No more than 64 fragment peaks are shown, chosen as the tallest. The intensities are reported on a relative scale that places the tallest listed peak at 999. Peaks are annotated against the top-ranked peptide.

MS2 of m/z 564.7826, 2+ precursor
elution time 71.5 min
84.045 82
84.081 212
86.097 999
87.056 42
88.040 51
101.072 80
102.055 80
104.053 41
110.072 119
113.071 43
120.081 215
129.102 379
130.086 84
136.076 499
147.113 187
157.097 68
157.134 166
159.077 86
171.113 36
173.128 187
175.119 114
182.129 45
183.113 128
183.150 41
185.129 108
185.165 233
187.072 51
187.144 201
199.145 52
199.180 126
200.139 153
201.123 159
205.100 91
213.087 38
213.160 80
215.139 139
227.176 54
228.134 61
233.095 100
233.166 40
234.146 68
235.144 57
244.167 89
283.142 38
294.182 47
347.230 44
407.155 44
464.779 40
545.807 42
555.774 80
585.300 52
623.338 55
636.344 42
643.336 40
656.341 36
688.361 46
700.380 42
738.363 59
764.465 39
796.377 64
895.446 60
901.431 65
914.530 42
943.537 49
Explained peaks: 84.05 imm. E-18, 84.08 imm. K-17, 86.10 imm. L/I, 88.04 imm. D, 101.07 a1, 102.06 imm. E, 120.08 imm. F, 129.10 y1-18, 130.09 y1-17, 136.08 imm. Y, 147.11 y1, 200.14 a2, 228.13 b2, 234.15 y2, 347.23 y3, 555.77 precursor-18^2+, 623.34 y5, 738.36 y6, 901.43 y7
Top candidate: QVYDFELSK
P(correct): 99%
Molecular formula: C52H77N11O17 | Calculated monoisotopic mass: 1127.5499 Da | Precursor error: +0.7 ppm | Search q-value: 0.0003 | Precursor neutral mass: 1127.551 Da | Order not fixed by the main ion series: Q1-V2, F5-E6

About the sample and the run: The enzyme used for digestion was trypsin.